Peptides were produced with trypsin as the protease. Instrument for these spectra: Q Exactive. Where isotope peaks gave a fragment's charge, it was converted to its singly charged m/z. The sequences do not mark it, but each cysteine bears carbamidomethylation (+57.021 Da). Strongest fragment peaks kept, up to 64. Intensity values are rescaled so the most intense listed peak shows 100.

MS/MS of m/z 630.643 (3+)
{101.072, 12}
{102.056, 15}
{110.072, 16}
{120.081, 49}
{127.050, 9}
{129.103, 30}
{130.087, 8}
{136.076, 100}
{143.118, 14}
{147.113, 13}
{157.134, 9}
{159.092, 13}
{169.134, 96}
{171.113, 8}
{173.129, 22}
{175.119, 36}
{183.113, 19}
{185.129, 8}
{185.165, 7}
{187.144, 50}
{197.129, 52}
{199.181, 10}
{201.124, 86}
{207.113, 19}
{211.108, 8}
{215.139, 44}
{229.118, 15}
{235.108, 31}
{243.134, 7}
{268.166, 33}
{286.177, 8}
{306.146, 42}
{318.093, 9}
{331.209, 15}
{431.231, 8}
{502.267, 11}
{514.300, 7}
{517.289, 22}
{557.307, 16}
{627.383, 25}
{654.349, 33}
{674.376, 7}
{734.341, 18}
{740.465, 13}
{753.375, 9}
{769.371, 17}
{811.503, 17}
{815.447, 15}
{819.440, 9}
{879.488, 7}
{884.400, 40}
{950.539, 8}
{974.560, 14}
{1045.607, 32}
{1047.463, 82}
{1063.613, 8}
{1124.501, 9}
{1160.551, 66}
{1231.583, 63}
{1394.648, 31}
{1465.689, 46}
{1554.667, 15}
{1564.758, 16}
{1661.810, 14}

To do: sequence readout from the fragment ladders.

The precursor at m/z 630.643, charge 3+, has a neutral mass of 1888.907 Da.

Beginning at water plus a proton (19.018), read the y ions from the C-terminus:
y1 175.119: +156.101 = R
y? 331.209: +156.090 = tentatively R, or G + V, order unknown
y? 517.289: +186.080 = W
y? 654.349: +137.060 = H
y? 769.371: +115.022 = D
y? 884.400: +115.029 = D
y? 1047.463: +163.063 = Y
y? 1160.551: +113.088 = L/I
y? 1231.583: +71.032 = A
y? 1394.648: +163.065 = Y
y? 1465.689: +71.041 = A
y? 1564.758: +99.069 = V
y? 1661.810: +97.052 = P
From the last y ion up to MH+: 228.10 = tentatively D + L/I, or E + V, or M + P, or N + N, order unknown

Partial sequence: <228.10>PVAYALYDDHW<156.090>R. Any L could be I.

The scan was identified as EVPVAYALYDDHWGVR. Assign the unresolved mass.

228.10: EV, 228.111 by calculation
156.090: GV, 156.090 by calculation
Calculated mass 1888.911 Da; observed 1888.907 Da.

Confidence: 0.99
Explained peaks:
a1	102.056
immonium H	110.072
immonium Y	136.076
internal-VA-CO	143.118
internal-AL-CO	157.134
immonium W	159.092
internal-VP-CO	169.134
internal-VA	171.113
y1	175.119
internal-AL	185.129
internal-VP	197.129
a2	201.124
internal-AY-CO	207.113
b2-H2O	211.108
b2	229.118
internal-AY	235.108
internal-PVA	268.166
internal-AYA	306.146
y3	331.209
internal-PVAY	431.231
internal-PVAYA	502.267
y4	517.289
y5	654.349
y6	769.371
y7	884.400
y8	1047.463
y9	1160.551
y10	1231.583
y11	1394.648
y12	1465.689
y13	1564.758
y14	1661.810